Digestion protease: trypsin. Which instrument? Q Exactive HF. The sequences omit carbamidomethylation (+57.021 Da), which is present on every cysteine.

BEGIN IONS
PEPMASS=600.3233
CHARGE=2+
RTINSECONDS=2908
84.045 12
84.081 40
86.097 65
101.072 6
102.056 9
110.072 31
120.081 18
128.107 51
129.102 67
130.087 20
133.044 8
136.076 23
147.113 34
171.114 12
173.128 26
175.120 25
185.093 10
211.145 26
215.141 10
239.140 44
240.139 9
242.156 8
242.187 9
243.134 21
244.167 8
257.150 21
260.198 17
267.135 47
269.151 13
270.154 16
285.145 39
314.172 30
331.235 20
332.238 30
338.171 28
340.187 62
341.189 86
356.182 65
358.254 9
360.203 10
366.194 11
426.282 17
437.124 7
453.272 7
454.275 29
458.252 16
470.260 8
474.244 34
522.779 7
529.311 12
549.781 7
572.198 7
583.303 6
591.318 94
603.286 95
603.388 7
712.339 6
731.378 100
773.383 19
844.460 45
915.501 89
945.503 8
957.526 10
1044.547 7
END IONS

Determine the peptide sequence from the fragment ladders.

From precursor m/z 600.3233 and charge 2+, the neutral mass comes to 1198.632 Da.

y ions in order from the C-terminus, measured from water plus a proton (19.018):
y1 175.120: +156.102 = R
y(n) 360.203: +185.083 = a mass that would fit A + N, or G + Q
y(n) 474.244: +114.041 = N
y(n) 603.286: +129.042 = E
y(n) 731.378: +128.092 = K
y(n) 844.460: +113.082 = L/I
y(n) 915.501: +71.041 = A
y(n) 1044.547: +129.046 = E
Difference between MH+ and the last y ion: 155.09 = L/I with the terminal +42.01

b ions read from the N-terminal end; the starting point is a proton (1.007):
b2 285.145: +284.138 = a mass that would fit F + H
b3 356.182: +71.037 = A

Sequence with mass gaps: [Acetyl]-LEALKEN[gap 185.083]R. L = Leu or Ile.

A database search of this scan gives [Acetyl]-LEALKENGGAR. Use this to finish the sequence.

185.083 Da is GGA, whose residues add up to 185.080.
The peptide's calculated mass is 1198.631 Da.

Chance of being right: 0.85
Peak labels: 84.045 imm E-18, 84.081 imm K-17, 86.097 imm L/I, 102.056 imm E, 128.107 a1, 175.120 y1, 242.187 LK internal, 257.150 a2, 267.135 b2-18, 285.145 b2, 314.172 EAL internal, 338.171 b3-18, 356.182 b3, 360.203 y4, 366.194 y7^2+, 458.252 y9^2+, 474.244 y5, 522.779 y10^2+, 591.318 precursor-18^2+, 603.286 y6, 731.378 y7, 844.460 y8, 915.501 y9, 1044.547 y10